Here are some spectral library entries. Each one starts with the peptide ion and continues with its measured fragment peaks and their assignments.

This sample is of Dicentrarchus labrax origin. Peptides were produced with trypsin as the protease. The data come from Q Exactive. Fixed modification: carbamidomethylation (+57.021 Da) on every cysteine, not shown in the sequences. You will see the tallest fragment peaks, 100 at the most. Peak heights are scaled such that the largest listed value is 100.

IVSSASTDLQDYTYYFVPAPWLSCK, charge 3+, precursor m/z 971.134
958.481  100 y(8)
790.392  51 y(6)
1057.550  14 y(9)
1363.639  13 b(13)-H2O
213.160  13 b(2)
394.175  13 y(3)
284.139  12 int(PW)
507.260  12 y(4)
1204.619  10 y(10)
861.430  8 y(7)
397.224  8 int(PWL)
1117.539  7 b(11)
362.135  7
565.313  7 int(PAPWL)
311.139  7 int(YF)
256.145  6 int(PW-CO)
283.144  6 int(YF-CO)
307.143  6 y(2)
299.139  5 int(YY-CO)
395.699  5 y(6)++
761.368  5 b(8)
327.134  5 int(YY)
1002.511  5 b(10)
682.323  5
452.230  4 int(PAPW)
1367.684  4 y(11)
693.339  4 y(5)
966.406  4
458.261  4 b(5)
479.744  4 y(8)++
537.318  4
237.124  3 int(YT-CO)
440.250  3 b(5)-H2O
484.257  3 int(PWLS)
940.469  3 y(8)-H2O
772.381  3 y(6)-H2O
652.345  3 int(PAPWLS)
265.118  3 int(YT)
906.381  3
644.286  3 int(PWLSC)
874.450  3 b(9)
424.233  3
1382.664  3 b(13) isotope
763.853  3
247.108  3 int(YT-H2O)
1151.486  3
300.192  3 b(3)
1381.651  2 b(13)
662.297  2
251.103  2 int(DY-CO)
466.245  2
357.176  2 int(DLQ)
525.198  2
428.181  2 int(YTY)
1526.705  2 b(14)-H2O
1346.631  2
474.203  2 int(YYF)
1544.706  2 b(14)
369.213  2 b(4)-H2O
1345.622  2
626.277  2
660.284  2
856.441  2 b(9)-H2O
228.098  2
905.386  2
212.103  2
219.149  2
1280.597  2 b(12)
830.385  2
1069.450  2
201.123  2 int(LS)
718.308  2
248.070  2 int(SC)
1169.494  2
610.318  2
244.093  2 int(QD)
1314.555  2
545.293  2 b(6)
763.375  2
1508.692  2
691.828  2
266.150  2 int(PAP)
513.194  2
549.215  2
242.150  2 int(LQ)
561.264  2
268.166  2 int(VPA)
819.351  2
327.166  2
256.165  2
304.114  1 int(STD)
573.250  1
1327.614  1
276.166  1
1531.742  1
812.374  1
1099.522  1 b(11)-H2O
279.097  1 int(DY)
472.205  1 int(DLQD)
489.248  1 y(4)-H2O
Reliability: almost certain